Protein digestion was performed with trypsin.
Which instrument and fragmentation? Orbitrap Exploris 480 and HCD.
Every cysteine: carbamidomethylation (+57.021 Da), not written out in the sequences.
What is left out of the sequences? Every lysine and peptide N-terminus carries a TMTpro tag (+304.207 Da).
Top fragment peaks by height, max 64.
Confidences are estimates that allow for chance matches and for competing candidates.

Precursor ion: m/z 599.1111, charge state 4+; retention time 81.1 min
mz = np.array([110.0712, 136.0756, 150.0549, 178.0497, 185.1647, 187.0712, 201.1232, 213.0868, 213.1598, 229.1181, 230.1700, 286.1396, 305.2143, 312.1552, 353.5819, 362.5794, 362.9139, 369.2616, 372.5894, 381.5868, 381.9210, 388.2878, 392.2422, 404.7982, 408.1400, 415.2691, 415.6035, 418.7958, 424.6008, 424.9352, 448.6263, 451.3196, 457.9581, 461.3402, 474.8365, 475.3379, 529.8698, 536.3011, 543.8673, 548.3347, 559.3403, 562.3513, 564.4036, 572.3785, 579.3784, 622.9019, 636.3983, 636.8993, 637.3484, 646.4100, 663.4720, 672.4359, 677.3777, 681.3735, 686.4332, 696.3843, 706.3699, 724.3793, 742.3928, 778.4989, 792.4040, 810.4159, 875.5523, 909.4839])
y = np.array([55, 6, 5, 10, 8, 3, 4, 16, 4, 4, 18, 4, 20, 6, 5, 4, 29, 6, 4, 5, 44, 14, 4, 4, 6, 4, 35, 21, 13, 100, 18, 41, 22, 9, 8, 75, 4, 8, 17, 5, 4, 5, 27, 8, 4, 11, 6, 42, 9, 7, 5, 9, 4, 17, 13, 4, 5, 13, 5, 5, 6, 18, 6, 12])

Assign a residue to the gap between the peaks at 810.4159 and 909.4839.
A difference of 99.0680 is observed; it matches valine (V), residue mass 99.0684.

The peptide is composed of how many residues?
13 amino acid residues.

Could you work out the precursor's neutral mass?
A neutral mass of 2392.415 Da follows from (m/z − 1.00728) × 4.

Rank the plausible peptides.
KVLHGEVIVEKDD (prob. 99%)

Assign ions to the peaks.
y3+ at 681.3735, y4+ at 810.4159, y5+ at 909.4839, b1++ at 369.2616, b2++ at 418.7958, b3++ at 475.3379, b4++ at 543.8673, b4+++ at 362.9139, b5++ at 572.3785, b5+++ at 381.9210, b6++ at 636.8993, b6+++ at 424.9352, b7++ at 686.4332, b7+++ at 457.9581, y4-H2O+ at 792.4040, VL-CO internal at 185.1647, GE internal at 187.0712, EV-CO internal at 201.1232, VL internal at 213.1598, EV internal at 229.1181, GEV internal at 286.1396, KD internal at 548.3347, EK internal at 562.3513, EKD internal at 677.3777, H immonium at 110.0712, tag ion at 305.2143

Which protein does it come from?
Very-long-chain (3R)-3-hydroxyacyl-CoA dehydratase 1 (HACD1, B0YJ81), residues 276 to 288.